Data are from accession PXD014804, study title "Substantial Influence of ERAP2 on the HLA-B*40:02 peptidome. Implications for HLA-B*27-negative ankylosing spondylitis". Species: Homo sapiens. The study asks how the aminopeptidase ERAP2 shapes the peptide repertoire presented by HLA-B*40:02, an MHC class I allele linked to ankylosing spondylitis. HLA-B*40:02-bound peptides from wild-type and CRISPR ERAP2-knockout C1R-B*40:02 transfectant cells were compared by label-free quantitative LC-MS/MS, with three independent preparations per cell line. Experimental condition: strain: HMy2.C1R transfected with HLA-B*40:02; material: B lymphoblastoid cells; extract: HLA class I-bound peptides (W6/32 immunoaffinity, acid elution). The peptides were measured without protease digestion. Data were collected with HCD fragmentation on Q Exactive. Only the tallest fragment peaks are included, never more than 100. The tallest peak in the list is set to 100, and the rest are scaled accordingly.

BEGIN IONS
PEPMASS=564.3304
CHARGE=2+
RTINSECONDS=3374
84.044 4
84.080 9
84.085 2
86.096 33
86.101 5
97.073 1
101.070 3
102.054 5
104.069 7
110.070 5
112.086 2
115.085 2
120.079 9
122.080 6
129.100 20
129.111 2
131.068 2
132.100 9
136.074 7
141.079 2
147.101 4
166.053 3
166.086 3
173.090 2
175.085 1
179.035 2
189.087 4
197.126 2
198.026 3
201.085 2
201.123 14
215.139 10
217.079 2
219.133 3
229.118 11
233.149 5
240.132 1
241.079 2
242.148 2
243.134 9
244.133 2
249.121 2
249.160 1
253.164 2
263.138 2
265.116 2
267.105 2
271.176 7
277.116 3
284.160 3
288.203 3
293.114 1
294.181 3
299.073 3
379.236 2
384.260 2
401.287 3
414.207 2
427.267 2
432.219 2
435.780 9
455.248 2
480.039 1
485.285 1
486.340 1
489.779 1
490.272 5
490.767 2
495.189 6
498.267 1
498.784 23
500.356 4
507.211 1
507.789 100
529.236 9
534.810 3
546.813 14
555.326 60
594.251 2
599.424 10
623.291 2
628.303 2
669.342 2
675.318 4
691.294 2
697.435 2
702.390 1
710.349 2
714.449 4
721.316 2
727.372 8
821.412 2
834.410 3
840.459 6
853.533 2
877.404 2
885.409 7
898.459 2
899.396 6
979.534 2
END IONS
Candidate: QERDVVIRL, probability 99%
Calculated monoisotopic mass: 1126.6459 Da
Precursor error: +0.3 ppm
Bond coverage: 7 of 8
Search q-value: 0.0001
From protein: SWI/SNF-related matrix-associated actin-dependent regulator of chromatin subfamily A containing DEAD/H box 1 (SMARCAD1, Q9H4L7)
Taxon: Homo sapiens
Neutral mass: 1126.646 Da
Fragment annotation:
| m/z | ion |
|---|---|
| 132.100 | y1 +L |
| 288.203 | y2 +R |
| 401.287 | y3 +I |
| 500.356 | y4 +V |
| 599.424 | y5 +V |
| 714.449 | y6 +D |
| 435.780 | y7 2+ +R |
| 414.207 | b3 +QER |
| 529.236 | b4 +D |
| 628.303 | b5 +V |
| 727.372 | b6 +V |
| 840.459 | b7 +I |
| 498.784 | b8 2+ +R |
| 271.176 | y2-NH3 |
| 384.260 | y3-NH3 |
| 853.533 | y7-NH3 |
| 427.267 | y7-NH3 2+ |
| 241.079 | b2-NH3 |
| 710.349 | b6-NH3 |
| 979.534 | b8-NH3 |
| 489.779 | b8-H2O 2+ |
| 490.272 | b8-NH3 2+ |
| 101.070 | a1 |
| 555.326 | p-H2O 2+ |
| 84.044 | imm(E-H2O) |
| 86.096 | imm(L/I) |
| 102.054 | imm(E) |
| 112.086 | imm(R-NH3) |